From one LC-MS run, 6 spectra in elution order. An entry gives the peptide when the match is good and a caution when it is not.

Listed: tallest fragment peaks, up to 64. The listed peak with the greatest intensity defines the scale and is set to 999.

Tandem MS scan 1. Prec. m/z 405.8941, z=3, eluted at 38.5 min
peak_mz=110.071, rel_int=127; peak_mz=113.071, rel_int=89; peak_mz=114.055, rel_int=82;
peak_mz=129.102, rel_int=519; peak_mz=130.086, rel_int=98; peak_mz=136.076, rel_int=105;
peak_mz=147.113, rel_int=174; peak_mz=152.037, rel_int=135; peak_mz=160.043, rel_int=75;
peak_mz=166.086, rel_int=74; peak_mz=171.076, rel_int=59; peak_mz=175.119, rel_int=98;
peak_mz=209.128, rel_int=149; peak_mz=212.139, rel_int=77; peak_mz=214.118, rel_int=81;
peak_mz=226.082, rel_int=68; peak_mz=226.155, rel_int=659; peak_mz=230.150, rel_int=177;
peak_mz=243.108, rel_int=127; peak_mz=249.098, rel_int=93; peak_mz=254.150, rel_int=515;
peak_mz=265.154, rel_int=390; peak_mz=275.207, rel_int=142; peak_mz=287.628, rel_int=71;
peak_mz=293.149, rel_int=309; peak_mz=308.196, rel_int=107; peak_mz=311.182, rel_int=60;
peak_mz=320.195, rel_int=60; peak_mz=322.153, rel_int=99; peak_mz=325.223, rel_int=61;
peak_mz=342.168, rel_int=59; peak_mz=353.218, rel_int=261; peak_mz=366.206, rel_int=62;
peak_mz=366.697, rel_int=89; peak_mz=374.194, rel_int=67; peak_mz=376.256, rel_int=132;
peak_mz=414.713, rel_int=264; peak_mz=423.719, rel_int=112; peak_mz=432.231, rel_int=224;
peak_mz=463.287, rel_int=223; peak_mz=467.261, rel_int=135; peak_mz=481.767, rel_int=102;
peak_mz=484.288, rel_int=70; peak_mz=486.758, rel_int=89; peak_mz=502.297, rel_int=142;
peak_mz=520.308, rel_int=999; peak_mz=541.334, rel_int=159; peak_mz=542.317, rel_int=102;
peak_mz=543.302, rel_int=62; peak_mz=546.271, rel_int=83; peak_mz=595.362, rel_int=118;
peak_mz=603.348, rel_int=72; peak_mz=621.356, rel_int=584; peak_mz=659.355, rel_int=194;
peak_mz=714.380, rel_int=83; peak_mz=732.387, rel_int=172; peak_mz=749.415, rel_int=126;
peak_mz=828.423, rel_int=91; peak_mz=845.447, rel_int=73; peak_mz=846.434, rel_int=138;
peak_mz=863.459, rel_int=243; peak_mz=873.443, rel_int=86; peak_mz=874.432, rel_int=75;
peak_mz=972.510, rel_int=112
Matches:
* (+26.02)-NLVNQTGSTKK - 90%
Modifications: an acetaldehyde adduct on the N-terminus
Share of listed intensity explained: 64%
Taxon: Saccharomyces cerevisiae
Residues whose order the peaks leave open: N1-L2
Ions assigned: 113.071 a1; 129.102 y1-H2O; 130.086 y1-NH3; 147.113 y1; 212.139 int(TK-H2O); 214.118 int(VN); 226.155 a2; 230.150 int(TK); 243.108 int(NQ); 254.150 b2; 275.207 y2; 311.182 y6^2; 325.223 a3; 353.218 b3; 366.206 y7-H2O^2; 366.697 y7-NH3^2; 376.256 y3; 423.719 y8-NH3^2; 432.231 y8^2; 463.287 y4; 467.261 b4; 481.767 y9^2; 502.297 y5-H2O; 520.308 y5; 603.348 y6-H2O; 621.356 y6; 732.387 y7-NH3; 749.415 y7; 845.447 y8-H2O; 846.434 y8-NH3; 863.459 y8

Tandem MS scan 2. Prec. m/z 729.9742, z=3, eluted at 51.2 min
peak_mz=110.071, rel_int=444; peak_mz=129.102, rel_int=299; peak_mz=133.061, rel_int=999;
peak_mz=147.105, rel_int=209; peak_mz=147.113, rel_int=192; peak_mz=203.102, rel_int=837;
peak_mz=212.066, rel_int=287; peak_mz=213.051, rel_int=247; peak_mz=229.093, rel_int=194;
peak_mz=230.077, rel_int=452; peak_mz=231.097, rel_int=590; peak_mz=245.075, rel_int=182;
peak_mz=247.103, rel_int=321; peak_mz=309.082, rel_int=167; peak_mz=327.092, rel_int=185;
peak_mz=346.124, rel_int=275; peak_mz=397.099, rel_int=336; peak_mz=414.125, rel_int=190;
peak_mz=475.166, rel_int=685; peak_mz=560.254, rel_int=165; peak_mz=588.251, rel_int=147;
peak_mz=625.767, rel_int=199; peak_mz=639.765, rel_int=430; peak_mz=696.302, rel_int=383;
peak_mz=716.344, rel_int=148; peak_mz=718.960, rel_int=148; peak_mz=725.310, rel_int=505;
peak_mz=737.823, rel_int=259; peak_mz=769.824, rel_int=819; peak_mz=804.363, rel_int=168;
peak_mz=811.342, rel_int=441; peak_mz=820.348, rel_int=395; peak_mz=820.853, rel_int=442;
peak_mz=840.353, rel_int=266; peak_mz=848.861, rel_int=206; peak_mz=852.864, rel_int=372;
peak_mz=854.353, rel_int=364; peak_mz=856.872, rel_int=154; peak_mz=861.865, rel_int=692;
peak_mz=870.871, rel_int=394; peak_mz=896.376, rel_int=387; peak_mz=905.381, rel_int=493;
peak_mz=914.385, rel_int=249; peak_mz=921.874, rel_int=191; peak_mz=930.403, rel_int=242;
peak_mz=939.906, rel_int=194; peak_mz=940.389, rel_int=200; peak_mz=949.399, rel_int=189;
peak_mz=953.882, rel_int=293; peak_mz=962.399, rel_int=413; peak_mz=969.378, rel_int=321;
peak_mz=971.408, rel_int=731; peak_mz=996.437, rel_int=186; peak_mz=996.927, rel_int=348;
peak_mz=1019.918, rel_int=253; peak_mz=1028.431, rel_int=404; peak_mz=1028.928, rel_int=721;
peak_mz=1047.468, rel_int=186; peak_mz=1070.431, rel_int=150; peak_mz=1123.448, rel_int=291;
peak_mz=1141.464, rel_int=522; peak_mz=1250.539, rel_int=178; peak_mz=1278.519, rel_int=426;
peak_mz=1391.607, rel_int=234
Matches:
* TEDEIHEDTAHLM(+15.99)TTSNNN - 99%
Modifications: oxidation on M13
Share of listed intensity explained: 71%
Taxon: Saccharomyces cerevisiae
Cleavage: one end was not made by the enzyme
Residues whose order the peaks leave open: T1-E2
Ions assigned: 110.071 immonium H; 133.061 y1; 203.102 a2; 229.093 y2-H2O; 230.077 y2-NH3; 231.097 b2; 245.075 int(ED); 247.103 y2; 346.124 b3; 475.166 b4; 560.254 a5; 588.251 b5; 639.765 b11^2; 696.302 b12^2; 725.310 b6; 769.824 b13^2; 811.342 b14-H2O^2; 820.348 b14^2; 820.853 b14^2+i; 848.861 y15-NH3^2; 854.353 b7; 861.865 b15-H2O^2; 870.871 b15^2; 905.381 b16-H2O^2; 914.385 b16^2; 962.399 b17-H2O^2; 969.378 b8; 971.408 b17^2; 1019.918 b18-NH3^2; 1028.431 b18^2; 1028.928 b18^2+i; 1070.431 b9; 1123.448 b10-H2O; 1141.464 b10; 1278.519 b11; 1391.607 b12

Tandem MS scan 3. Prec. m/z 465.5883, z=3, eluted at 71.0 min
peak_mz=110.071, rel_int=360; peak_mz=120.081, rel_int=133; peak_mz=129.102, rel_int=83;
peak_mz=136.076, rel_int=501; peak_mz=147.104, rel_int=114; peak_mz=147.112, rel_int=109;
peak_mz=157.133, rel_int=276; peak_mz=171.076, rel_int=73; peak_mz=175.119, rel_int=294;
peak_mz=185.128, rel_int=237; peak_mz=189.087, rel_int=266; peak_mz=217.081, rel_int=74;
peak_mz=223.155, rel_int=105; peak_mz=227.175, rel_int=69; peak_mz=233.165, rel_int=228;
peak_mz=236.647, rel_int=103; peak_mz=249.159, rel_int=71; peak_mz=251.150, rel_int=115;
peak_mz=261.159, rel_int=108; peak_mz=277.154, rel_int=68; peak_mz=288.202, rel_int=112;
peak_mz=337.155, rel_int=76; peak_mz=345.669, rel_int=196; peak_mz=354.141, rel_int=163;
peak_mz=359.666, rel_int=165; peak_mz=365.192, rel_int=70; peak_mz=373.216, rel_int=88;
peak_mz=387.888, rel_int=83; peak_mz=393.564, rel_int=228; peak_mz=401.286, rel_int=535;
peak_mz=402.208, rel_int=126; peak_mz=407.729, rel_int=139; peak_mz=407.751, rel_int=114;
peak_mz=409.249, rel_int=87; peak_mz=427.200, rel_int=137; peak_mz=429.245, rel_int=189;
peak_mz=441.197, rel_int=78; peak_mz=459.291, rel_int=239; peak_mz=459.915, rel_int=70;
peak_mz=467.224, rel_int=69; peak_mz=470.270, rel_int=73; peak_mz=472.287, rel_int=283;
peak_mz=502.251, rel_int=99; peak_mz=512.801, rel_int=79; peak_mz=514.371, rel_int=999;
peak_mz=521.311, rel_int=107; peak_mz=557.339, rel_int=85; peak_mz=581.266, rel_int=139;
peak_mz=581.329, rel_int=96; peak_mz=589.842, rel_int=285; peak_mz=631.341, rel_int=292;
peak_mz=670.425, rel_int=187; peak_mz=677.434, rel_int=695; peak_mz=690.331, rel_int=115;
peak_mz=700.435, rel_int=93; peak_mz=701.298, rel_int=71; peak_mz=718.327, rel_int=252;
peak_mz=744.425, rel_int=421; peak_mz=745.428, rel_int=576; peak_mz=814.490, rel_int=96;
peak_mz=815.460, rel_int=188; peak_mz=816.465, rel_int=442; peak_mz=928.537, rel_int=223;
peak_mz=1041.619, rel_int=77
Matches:
* SEHLNHYILLR - 99%
Modifications: none
Share of listed intensity explained: 56%
Taxon: Saccharomyces cerevisiae
Cleavage: one end was not made by the enzyme
Residues whose order the peaks leave open: S1-E2
Ions assigned: 110.071 immonium H; 136.076 immonium Y; 175.119 y1; 189.087 a2; 217.081 b2; 223.155 int(HL-CO); 227.175 int(IL); 249.159 int(YI-CO); 251.150 int(HL); 277.154 int(YI); 288.202 y2; 354.141 b3; 359.666 b6^2; 365.192 int(HLN); 393.564 y9^3; 401.286 y3; 407.751 y6^2; 441.197 b7^2; 459.915 prec-NH3^3; 467.224 b4; 502.251 int(HLNH); 512.801 y8-NH3^2; 514.371 y4; 521.311 y8^2; 581.266 b5; 581.329 y9-NH3^2; 589.842 y9^2; 677.434 y5; 690.331 a6; 701.298 b6-NH3; 718.327 b6; 814.490 y6; 928.537 y7; 1041.619 y8

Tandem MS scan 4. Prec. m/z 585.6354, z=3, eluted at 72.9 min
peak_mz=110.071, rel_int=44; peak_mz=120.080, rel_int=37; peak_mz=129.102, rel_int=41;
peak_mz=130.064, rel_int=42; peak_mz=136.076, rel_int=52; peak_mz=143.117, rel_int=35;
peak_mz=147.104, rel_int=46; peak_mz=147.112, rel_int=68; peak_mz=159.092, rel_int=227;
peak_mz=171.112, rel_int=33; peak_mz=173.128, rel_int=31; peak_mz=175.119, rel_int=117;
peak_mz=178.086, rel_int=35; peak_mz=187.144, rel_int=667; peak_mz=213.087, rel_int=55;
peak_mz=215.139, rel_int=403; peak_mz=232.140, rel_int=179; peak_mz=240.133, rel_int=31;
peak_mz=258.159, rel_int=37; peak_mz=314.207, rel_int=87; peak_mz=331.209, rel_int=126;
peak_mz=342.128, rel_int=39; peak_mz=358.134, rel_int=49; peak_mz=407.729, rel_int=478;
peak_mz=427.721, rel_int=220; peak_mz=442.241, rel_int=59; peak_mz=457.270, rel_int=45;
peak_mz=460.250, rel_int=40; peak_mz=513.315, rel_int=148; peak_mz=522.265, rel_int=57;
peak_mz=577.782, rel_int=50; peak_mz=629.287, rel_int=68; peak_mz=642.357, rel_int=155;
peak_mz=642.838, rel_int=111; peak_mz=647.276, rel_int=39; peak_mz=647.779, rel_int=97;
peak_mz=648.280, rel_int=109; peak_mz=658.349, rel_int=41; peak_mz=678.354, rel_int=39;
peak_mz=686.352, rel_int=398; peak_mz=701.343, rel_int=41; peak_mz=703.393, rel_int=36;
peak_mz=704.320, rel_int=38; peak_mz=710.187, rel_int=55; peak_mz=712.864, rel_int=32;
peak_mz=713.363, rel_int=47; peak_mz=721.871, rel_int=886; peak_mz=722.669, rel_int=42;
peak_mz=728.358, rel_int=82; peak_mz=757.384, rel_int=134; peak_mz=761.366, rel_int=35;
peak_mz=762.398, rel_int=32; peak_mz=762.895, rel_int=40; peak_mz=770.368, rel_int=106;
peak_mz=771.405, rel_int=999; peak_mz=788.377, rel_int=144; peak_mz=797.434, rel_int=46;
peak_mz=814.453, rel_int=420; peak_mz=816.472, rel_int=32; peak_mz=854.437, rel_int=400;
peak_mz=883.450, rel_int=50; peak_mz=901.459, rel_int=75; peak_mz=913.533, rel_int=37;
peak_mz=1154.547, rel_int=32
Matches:
* (+42.01)-KSLSQDSIPDEPQLR - 45%
Ions assigned: 143.117 a1; 171.112 b1; 175.119 y1; 240.133 b2-H2O; 427.721 y7^2; 513.315 y4; 642.357 y5; 701.343 b6; 757.384 y6; 770.368 b7-H2O; 788.377 b7; 854.437 y7; 883.450 b8-H2O; 901.459 b8

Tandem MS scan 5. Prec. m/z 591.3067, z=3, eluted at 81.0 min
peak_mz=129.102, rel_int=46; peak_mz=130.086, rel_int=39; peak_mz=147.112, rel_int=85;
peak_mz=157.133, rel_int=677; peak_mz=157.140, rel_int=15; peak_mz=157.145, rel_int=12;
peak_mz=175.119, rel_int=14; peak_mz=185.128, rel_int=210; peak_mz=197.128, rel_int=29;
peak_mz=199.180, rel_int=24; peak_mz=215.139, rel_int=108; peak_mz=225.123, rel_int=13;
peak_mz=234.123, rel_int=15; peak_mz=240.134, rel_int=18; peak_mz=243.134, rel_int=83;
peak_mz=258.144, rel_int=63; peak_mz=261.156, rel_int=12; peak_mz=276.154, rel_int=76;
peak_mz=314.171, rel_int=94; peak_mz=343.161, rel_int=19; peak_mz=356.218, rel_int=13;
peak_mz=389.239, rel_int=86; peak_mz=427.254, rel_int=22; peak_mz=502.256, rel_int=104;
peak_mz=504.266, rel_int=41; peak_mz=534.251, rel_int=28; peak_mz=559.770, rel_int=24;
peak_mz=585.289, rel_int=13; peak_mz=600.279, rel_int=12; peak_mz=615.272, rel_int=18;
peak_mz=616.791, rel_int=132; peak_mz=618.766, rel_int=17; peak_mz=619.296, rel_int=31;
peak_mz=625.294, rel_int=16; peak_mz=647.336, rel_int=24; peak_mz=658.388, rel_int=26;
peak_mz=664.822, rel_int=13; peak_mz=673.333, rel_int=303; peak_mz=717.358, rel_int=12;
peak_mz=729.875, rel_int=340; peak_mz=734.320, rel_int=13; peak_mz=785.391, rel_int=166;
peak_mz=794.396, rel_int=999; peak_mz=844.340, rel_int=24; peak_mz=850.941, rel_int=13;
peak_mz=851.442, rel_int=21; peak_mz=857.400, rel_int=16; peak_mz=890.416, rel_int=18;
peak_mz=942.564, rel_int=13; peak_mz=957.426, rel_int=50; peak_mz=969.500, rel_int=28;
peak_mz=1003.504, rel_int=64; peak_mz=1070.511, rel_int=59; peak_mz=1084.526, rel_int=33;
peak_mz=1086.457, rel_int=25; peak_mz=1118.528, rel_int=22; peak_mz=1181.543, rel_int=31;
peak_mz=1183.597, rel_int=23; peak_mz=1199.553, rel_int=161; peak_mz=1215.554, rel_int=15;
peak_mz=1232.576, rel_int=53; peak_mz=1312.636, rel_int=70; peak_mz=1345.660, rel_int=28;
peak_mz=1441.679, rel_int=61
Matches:
* AIEIINDIRDDDIEK - 99%
Modifications: none
Share of listed intensity explained: 82%
Taxon: Saccharomyces cerevisiae
Cleavage: one end was not made by the enzyme
Residues whose order the peaks leave open: none
Ions assigned: 129.102 y1-H2O; 130.086 y1-NH3; 147.112 y1; 157.133 a2; 185.128 b2; 215.139 int(IE-CO); 225.123 int(IE-H2O); 243.134 int(IE); 258.144 y2-H2O; 276.154 y2; 314.171 b3; 343.161 int(IND); 356.218 int(IEI); 389.239 y3; 427.254 b4; 502.256 y8^2; 504.266 y4; 559.770 y9^2; 616.791 y10^2; 619.296 y5; 664.822 y11-NH3^2; 673.333 y11^2; 729.875 y12^2; 734.320 y6; 785.391 y13-H2O^2; 794.396 y13^2; 850.941 y14^2; 851.442 y14^2+i; 890.416 y7; 1003.504 y8; 1118.528 y9; 1215.554 y10-NH3; 1232.576 y10; 1345.660 y11

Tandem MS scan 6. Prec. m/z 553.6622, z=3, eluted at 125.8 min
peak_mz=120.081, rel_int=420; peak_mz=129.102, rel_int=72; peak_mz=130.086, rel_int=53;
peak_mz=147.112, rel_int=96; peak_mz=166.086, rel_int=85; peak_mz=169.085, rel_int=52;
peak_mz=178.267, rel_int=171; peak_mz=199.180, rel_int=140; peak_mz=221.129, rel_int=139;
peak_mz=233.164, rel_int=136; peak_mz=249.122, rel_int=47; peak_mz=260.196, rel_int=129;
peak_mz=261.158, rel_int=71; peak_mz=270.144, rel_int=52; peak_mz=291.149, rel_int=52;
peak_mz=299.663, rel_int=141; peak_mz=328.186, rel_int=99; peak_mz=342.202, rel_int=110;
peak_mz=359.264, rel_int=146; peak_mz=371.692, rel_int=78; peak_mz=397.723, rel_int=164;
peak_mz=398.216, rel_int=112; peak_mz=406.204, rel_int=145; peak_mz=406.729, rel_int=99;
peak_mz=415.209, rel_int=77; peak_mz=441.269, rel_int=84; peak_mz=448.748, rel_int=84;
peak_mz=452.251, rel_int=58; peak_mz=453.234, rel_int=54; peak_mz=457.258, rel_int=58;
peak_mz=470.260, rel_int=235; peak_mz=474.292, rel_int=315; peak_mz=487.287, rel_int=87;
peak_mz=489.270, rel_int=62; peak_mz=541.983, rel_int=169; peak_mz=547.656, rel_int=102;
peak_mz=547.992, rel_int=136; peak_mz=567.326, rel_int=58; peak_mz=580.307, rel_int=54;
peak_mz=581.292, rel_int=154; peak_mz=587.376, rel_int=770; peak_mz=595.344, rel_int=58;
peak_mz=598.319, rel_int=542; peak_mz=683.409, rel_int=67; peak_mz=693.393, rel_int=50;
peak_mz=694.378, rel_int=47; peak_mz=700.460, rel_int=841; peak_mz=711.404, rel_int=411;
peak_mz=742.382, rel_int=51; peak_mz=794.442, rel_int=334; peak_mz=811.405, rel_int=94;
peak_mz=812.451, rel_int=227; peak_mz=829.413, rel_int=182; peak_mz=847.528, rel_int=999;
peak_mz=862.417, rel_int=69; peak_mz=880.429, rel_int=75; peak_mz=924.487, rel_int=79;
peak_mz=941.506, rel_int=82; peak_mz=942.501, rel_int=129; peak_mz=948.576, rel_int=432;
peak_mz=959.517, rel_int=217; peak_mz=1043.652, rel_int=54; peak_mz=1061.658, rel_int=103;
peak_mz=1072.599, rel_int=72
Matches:
* (+26.02)-KDTVQLTFLIDVLK - 85%
Modifications: an acetaldehyde adduct on the N-terminus
Share of listed intensity explained: 83%
Taxon: Saccharomyces cerevisiae
Residues whose order the peaks leave open: K1-D2, T3-V4
Ions assigned: 120.081 immonium F; 129.102 y1-H2O; 130.086 y1-NH3; 147.112 y1; 221.129 int(TF-CO); 233.164 int(FL-CO); 249.122 int(TF); 260.196 y2; 261.158 int(FL); 270.144 b2; 291.149 b5-NH3^2; 299.663 b5^2; 328.186 int(IDV); 342.202 int(LID); 359.264 y3; 397.723 b7-H2O^2; 398.216 b7-NH3^2; 406.729 b7^2; 441.269 int(LIDV); 452.251 b4-H2O; 453.234 b4-NH3; 470.260 b4; 474.292 y4; 489.270 int(FLID); 547.656 prec-H2O^3; 547.992 prec-H2O^3+i; 580.307 b5-H2O; 581.292 b5-NH3; 587.376 y5; 598.319 b5; 683.409 a6; 693.393 b6-H2O; 694.378 b6-NH3; 700.460 y6; 711.404 b6; 794.442 b7-H2O; 812.451 b7; 847.528 y7; 941.506 b8-H2O; 942.501 b8-NH3; 948.576 y8; 959.517 b8; 1043.652 y9-H2O; 1061.658 y9; 1072.599 b9

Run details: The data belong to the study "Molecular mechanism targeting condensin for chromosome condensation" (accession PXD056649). Sample: Saccharomyces cerevisiae. Crosslinking mass spectrometry of recombinant budding yeast proteins to map how the shugoshin Sgo1 binds the condensin subunit Ycg1. Full-length Sgo1 with the condensin holo-complex, and an Sgo1 fragment (350-590) with a Ycg1-Brn1 subcomplex, were crosslinked with BS3 or EDC and the crosslinked bands were digested and analysed. Enzyme: trypsin. Which instrument? Orbitrap Fusion Lumos.